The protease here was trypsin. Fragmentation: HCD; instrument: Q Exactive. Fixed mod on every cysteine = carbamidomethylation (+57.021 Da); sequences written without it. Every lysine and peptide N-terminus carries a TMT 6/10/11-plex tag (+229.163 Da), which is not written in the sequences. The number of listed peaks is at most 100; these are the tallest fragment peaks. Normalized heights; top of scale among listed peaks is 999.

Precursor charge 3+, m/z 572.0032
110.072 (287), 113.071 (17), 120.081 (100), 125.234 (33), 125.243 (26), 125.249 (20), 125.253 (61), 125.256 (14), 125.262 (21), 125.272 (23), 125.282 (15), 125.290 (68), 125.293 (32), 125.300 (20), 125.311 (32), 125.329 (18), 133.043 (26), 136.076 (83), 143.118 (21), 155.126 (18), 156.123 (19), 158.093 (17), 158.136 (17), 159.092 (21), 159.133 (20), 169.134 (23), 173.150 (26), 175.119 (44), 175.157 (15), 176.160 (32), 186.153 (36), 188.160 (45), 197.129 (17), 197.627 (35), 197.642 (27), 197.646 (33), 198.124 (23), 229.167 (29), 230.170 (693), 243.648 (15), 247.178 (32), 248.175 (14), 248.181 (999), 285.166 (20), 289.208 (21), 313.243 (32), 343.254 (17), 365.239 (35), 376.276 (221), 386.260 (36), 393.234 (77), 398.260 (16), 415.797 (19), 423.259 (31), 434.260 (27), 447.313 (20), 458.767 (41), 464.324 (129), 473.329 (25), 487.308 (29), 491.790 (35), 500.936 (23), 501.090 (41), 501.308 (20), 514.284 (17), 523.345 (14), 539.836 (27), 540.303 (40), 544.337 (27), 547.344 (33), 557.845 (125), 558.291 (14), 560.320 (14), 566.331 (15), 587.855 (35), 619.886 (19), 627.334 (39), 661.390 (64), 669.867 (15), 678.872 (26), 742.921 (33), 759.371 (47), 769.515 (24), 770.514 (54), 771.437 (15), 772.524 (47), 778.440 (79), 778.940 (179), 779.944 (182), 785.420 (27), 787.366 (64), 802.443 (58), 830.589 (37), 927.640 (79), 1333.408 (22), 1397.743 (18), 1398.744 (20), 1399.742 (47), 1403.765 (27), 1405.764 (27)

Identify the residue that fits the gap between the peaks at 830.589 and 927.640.
Here the gap is 97.051, a match for proline (P) with its residue mass of 97.053.

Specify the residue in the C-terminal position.
Lysine, written K.

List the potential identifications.
YFSCPPKK (0.99)

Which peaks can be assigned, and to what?
immonium F at 120.081, immonium C(cam) at 133.043, immonium Y at 136.076, whole tag at 230.170, a1 at 365.239, y1 at 376.276, b1 at 393.234, y3(2+) at 415.797, y4(2+) at 464.324, b2 at 540.303, y5(2+) at 544.337, precursor-17(3+) at 566.331, y6(2+) at 587.855, b3 at 627.334, y7(2+) at 661.390, b7(2+) at 669.867, a4 at 759.371, b4 at 787.366, y3 at 830.589, y4 at 927.640

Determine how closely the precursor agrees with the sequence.
Since the calculated m/z is 572.0037, the error works out to -0.9 ppm.